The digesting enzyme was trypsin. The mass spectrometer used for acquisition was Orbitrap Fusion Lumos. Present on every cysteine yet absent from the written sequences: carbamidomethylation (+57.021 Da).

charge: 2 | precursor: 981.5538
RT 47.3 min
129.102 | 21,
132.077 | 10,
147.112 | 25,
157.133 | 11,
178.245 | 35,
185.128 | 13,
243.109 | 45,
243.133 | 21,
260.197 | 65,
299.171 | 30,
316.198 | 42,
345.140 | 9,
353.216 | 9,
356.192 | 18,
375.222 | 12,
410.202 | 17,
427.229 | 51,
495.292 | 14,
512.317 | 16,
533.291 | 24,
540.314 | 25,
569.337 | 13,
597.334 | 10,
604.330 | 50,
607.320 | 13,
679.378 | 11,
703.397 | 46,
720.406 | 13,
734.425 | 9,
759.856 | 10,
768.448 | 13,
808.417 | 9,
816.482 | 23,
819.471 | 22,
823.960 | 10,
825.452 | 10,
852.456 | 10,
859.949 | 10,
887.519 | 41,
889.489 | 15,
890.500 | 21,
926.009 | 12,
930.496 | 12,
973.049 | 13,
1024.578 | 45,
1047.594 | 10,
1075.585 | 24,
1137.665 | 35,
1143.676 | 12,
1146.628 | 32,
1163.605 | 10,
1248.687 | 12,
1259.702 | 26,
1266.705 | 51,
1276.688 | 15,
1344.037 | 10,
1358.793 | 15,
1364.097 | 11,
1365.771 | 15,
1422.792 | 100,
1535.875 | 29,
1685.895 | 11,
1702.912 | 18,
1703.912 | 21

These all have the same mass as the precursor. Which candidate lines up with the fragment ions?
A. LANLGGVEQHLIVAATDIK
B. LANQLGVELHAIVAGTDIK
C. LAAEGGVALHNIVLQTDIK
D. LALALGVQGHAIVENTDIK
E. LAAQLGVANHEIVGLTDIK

The answer is B.

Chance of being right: 0.99
Fragment annotation:
y1-H2O: 129.102
y1: 147.112
a2: 157.133
b2: 185.128
int. NQ: 243.109
int. EL: 243.133
y2: 260.197
b3: 299.171
int. AGTD: 345.140
int. NQL: 356.192
y3: 375.222
b4-NH3: 410.202
b4: 427.229
a5: 512.317
y5: 533.291
b5: 540.314
y11++: 569.337
b6: 597.334
y6: 604.330
b7-NH3: 679.378
y7: 703.397
y15++: 768.448
b8-NH3: 808.417
y8: 816.482
y16-NH3++: 823.960
b8: 825.452
y9: 887.519
y17++: 889.489
precursor-NH3++: 973.049
y10: 1024.578
a10: 1047.594
b10: 1075.585
y11: 1137.665
b11: 1146.628
y12-H2O: 1248.687
b12: 1259.702
y12: 1266.705
b13: 1358.793
y13: 1365.771
y14: 1422.792
y15: 1535.875
b17-NH3: 1685.895
b17: 1702.912
b17 isotope: 1703.912